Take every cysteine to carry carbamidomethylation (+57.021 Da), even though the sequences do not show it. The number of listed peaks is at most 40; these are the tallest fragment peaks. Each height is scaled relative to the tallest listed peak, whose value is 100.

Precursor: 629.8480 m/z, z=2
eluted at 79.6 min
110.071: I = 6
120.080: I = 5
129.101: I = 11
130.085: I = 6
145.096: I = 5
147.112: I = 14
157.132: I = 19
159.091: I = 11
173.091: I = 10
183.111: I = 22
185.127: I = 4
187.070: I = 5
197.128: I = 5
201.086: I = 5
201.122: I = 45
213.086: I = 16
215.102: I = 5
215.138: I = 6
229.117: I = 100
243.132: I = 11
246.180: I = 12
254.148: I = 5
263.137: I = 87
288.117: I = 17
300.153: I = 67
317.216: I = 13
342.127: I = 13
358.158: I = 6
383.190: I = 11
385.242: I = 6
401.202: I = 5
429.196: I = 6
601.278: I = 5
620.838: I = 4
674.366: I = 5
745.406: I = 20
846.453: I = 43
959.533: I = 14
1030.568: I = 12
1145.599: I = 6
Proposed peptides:
* LDALTADLEAVK (99%)
PTMs: none
Molecular formula: C55H95N13O20
Theoretical neutral mass: 1257.6816 Da
Precursor mass error: -0.1 ppm
Share of listed intensity explained: 71%
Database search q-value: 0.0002
From protein: Moesin/ezrin/radixin homolog 1 (Bma-erm-1, A0A0K0J3J0)
Protein's organism: Brugia malayi
Precursor neutral mass: 1257.681 Da
Labelled peaks: y1-H2O 129.101, y1-NH3 130.085, int. TA-CO 145.096, y1 147.112, int. AL-CO 157.132, int. TA 173.091, int. AL 185.127, int. DA 187.070, int. LT-H2O 197.128, int. EA 201.086, a2 201.122, int. LT 215.138, b2 229.117, int. LE 243.132, y2 246.180, int. TAD 288.117, b3 300.153, y3 317.216, int. DLE 358.158, int. DALT 401.202, int. ADLE 429.196, precursor-H2O(2+) 620.838, y6 674.366, y7 745.406, y8 846.453, y9 959.533, y10 1030.568, y11 1145.599

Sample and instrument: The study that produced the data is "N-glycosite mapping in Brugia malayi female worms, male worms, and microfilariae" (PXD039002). The analysed material came from Brugia malayi. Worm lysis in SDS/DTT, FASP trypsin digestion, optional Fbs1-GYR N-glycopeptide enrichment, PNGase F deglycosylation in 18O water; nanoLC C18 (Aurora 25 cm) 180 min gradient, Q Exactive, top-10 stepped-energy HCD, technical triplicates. Sample conditions: material: whole worms; time: adult female; treatment: PNGase F deglycosylation in 18O water; extract: total tryptic peptides (no enrichment). Digestion: trypsin. These are HCD spectra acquired on Q Exactive.